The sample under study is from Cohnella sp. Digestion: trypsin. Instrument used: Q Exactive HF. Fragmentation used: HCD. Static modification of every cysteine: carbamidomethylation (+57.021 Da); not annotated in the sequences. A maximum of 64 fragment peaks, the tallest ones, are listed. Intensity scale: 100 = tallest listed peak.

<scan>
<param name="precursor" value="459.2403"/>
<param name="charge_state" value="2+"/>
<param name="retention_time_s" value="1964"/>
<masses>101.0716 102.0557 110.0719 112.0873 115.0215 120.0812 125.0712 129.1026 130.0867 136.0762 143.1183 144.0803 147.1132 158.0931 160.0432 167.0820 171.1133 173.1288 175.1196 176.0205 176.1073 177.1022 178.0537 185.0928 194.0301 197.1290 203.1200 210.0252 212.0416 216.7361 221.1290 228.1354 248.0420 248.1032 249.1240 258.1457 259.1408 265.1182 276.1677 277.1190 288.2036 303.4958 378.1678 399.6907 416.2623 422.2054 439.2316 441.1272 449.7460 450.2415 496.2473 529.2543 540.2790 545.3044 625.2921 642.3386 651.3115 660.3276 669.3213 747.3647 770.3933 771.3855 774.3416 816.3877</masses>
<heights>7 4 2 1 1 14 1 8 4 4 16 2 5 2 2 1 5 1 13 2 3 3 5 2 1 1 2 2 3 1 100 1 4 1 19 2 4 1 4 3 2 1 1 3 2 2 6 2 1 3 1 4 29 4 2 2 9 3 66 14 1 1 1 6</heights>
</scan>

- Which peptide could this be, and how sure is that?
  GLSDEQLR
Confidence: 0.99

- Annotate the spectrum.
  101.0716: Imm-Q | 102.0557: Imm-E | 112.0873: Imm-R-NH3 | 143.1183: a2+ | 158.0931: y1-NH3+ | 171.1133: b2+ | 175.1196: y1+ | 258.1457: b3+ | 288.2036: y2+ | 416.2623: y3+ | 545.3044: y4+ | 660.3276: y5+ | 747.3647: y6+
Apparently also in the isolation window: TFETYTR (2+), giving 249.1240: b2+ | 276.1677: y2+ | 378.1678: b3+ | 439.2316: y3+ | 540.2790: y4+ | 669.3213: y5+ | 816.3877: y6+